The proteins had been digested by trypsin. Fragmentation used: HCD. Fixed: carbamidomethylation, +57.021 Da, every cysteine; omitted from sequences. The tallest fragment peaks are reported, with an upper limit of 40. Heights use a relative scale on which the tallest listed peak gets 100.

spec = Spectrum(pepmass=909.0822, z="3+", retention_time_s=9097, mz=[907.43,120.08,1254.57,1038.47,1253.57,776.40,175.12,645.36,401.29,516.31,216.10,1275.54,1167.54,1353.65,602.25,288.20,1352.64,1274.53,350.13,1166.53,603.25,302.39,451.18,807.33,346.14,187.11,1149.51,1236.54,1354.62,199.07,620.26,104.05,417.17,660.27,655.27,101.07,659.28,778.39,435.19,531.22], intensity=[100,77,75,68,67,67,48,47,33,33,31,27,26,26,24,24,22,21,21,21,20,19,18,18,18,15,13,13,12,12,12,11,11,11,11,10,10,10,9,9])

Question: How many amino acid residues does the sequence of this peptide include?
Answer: 24 amino acid residues.

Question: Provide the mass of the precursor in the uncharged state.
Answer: Neutral mass: 2724.225 Da; formula: (m/z − 1.00728) × 3.

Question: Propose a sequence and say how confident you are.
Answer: ESFANAGFTSFDVVSQMMMEDILR, high

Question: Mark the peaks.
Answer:
101.07,imm. Q
104.05,imm. M
120.08,imm. F
175.12,y_1
187.11,internal-VS
199.07,b_2-H2O
216.10,internal-SQ
288.20,y_2
346.14,b_3-H2O
350.13,internal-SFD
401.29,y_3
417.17,b_4-H2O
435.19,b_4
451.18,internal-TSFD
516.31,y_4
531.22,b_5-H2O
602.25,b_6-H2O
603.25,b_6-NH3
620.26,b_6
645.36,y_5
659.28,b_7-H2O
776.40,y_6
807.33,b_8-NH3
907.43,y_7
1038.47,y_8
1149.51,y_9-NH3
1166.53,y_9
1167.54,y_9 M+1
1236.54,y_10-NH3
1253.57,y_10
1254.57,y_10 M+1
1274.53,b_12
1275.54,b_12 M+1
1352.64,y_11
1353.65,y_11 M+1

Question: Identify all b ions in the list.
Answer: b4, b6 and b12.